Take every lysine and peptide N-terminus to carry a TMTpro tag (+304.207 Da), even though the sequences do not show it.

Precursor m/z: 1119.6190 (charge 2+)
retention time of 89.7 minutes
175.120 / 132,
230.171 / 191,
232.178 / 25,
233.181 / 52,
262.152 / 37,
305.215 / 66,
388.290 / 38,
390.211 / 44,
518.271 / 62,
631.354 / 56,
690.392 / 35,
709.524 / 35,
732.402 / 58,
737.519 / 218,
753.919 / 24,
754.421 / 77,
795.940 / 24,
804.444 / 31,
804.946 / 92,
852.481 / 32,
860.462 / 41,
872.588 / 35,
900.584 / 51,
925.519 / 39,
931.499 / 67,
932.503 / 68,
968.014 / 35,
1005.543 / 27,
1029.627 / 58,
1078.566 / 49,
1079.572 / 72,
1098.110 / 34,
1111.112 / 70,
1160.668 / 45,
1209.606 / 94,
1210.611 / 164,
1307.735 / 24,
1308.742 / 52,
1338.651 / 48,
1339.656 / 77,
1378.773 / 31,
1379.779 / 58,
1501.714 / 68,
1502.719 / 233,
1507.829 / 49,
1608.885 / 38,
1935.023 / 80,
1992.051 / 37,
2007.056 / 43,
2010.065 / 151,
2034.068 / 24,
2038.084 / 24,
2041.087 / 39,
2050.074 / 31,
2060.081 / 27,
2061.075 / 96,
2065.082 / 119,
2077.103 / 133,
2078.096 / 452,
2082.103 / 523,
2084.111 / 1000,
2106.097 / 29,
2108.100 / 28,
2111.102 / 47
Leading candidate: KYEMFAQTLQQSR, 99%
Theoretical neutral mass: 2237.2124 Da
Bond coverage: 12 of 12
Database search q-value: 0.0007
Source protein: Transitional endoplasmic reticulum ATPase (Vcp, Q01853)
Marked peaks:
y_1 175.120
y_2 262.152
intact tag 305.215
y_3 390.211
y_4 518.271
y_5 631.354
a_1 709.524
y_6 732.402
b_1 737.519
b_7++ 753.919
b_8++ 804.444
b_9-NH3++ 852.481
y_7 860.462
a_2 872.588
b_2 900.584
y_8 931.499
y_8 13C 932.503
b_3 1029.627
y_9 1078.566
p-NH3++ 1111.112
b_4 1160.668
y_10 1209.606
b_5 1307.735
y_11 1338.651
y_11 13C 1339.656
b_6 1378.773
y_12 1501.714

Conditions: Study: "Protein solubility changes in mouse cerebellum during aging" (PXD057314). The biological source of the sample is Mus musculus. Recorded for this sample: run type: fraction series; material: cerebellum; fraction: 30. Enzyme: trypsin. Fragmentation was carried out by HCD, with Orbitrap Exploris 480 as the instrument.